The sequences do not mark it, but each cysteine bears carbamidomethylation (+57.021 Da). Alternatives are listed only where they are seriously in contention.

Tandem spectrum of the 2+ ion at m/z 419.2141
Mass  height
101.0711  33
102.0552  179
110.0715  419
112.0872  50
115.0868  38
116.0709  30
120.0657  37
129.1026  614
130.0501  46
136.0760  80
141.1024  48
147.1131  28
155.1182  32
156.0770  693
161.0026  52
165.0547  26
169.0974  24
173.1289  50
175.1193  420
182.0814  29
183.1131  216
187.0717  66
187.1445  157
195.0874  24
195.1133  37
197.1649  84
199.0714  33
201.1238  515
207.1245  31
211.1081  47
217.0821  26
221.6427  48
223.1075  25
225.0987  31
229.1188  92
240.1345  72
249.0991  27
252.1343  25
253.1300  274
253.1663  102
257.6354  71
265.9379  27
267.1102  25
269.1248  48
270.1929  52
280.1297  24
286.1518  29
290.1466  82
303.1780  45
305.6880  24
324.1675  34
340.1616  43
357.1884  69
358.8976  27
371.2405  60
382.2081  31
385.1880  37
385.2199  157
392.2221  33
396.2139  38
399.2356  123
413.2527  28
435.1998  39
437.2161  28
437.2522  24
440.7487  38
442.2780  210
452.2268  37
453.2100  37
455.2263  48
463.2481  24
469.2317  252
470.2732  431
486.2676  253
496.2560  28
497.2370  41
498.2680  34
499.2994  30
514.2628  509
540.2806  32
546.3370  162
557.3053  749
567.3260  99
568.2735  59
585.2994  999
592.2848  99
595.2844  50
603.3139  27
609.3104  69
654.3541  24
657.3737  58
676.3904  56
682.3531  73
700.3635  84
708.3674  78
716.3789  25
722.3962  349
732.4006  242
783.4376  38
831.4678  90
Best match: DIREAPH (near certain)
Chemical formula: C35H56N12O12; Calculated mass: 836.4141 Da; Precursor error: -0.5 ppm; Share of listed intensity explained: 58%; Cleavages seen: 6 of 6; From protein: Pyruvate kinase (pyk-1, B7WNA0); Location: 420-426; Taxon: Caenorhabditis elegans; Precursor neutral mass: 836.414 Da; Termini: one end was not made by the enzyme; Stretches of unproven order: none
Explained peaks:
ion	m/z
immonium E	102.0552
immonium H	110.0715
immonium R-NH3	112.0872
AP-CO internal	141.1024
y1	156.0770
AP internal	169.0974
a2	201.1238
b2-H2O	211.1081
b2	229.1188
y2	253.1300
b4^2	257.6354
IR internal	270.1929
RE internal	286.1518
y3	324.1675
REA internal	357.1884
b3	385.2199
IRE internal	399.2356
y4-H2O	435.1998
y4	453.2100
IREA internal	470.2732
a4	486.2676
b4-H2O	496.2560
b4-NH3	497.2370
b4	514.2628
a5	557.3053
b5-NH3	568.2735
b5	585.2994
y5-NH3	592.2848
y5	609.3104
a6	654.3541
b6	682.3531
y6	722.3962

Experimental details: The analysed material came from Caenorhabditis elegans. Conditions of this sample: strain: syp-4::ha(ie29); gfp::cosa-1(meIs8); genotype: HA-tagged SYP-4, GFP-tagged COSA-1; material: meiotic nuclei from germline; time: young adult (48 hours after L1); medium: peptone-enriched nematode growth medium with E. coli OP50; treatment: bait: anti-HA antibody (SYP-4::HA); extract: anti-HA immunoprecipitation, in-gel digestion. Protease: chymotrypsin.